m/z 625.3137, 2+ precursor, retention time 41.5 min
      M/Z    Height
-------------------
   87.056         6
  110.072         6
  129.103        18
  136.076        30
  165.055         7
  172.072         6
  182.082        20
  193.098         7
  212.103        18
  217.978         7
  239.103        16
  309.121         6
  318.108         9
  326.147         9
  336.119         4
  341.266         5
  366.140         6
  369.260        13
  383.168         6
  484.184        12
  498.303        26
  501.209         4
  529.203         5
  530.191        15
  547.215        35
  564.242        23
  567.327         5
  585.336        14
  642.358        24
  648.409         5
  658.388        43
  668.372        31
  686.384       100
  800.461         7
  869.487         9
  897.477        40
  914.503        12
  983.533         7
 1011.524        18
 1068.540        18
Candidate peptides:
  RVLESTPNNGY | 99%
Calculated monoisotopic mass: 1248.6099 Da; Error: +2.4 ppm; Cleavages seen: 7 of 10; Protein's organism: Homo sapiens; Measured neutral mass: 1248.613 Da
What each peak is: 182.082 [y1], 239.103 [y2], 564.242 [y5], 369.260 [b3], 498.303 [b4], 585.336 [b5], 686.384 [b6], 897.477 [b8], 1011.524 [b9], 1068.540 [b10], 336.119 [y3-17], 547.215 [y5-17], 567.327 [b5-18], 668.372 [b6-18], 341.266 [a3], 658.388 [a6], 869.487 [a8], 983.533 [a9], 172.072 [int. NG], 212.103 [int. PN], 326.147 [int. PNN], 383.168 [int. PNNG], 87.056 [imm(N)], 136.076 [imm(Y)]

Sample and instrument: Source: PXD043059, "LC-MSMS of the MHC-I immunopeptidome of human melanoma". The biological source of the sample is Homo sapiens. Recorded for this sample: extract: MHC class I immunoprecipitated peptides. Peptides analyzed as is, no protease digest. The mass spectrometer was orbitrap.